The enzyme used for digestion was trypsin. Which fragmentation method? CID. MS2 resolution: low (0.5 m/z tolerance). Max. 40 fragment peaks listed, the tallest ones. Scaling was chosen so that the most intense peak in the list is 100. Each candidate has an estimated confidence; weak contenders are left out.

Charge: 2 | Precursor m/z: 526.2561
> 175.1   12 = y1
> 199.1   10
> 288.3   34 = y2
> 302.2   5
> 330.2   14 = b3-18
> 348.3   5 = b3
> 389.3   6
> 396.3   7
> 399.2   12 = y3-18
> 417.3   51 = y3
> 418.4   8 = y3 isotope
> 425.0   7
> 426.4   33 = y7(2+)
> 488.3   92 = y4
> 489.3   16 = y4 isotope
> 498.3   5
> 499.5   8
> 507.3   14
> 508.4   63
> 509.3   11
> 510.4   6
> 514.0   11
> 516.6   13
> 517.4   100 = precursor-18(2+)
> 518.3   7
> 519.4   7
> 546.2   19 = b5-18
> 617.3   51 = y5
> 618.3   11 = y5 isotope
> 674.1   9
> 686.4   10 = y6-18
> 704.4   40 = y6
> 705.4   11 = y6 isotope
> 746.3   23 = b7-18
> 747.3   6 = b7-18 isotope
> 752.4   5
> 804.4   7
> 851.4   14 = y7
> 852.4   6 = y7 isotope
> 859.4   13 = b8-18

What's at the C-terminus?
Arginine [R].

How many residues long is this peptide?
9 residues.

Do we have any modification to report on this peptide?
No modifications to list.

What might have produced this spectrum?
#1 EAFSEAELR	0.99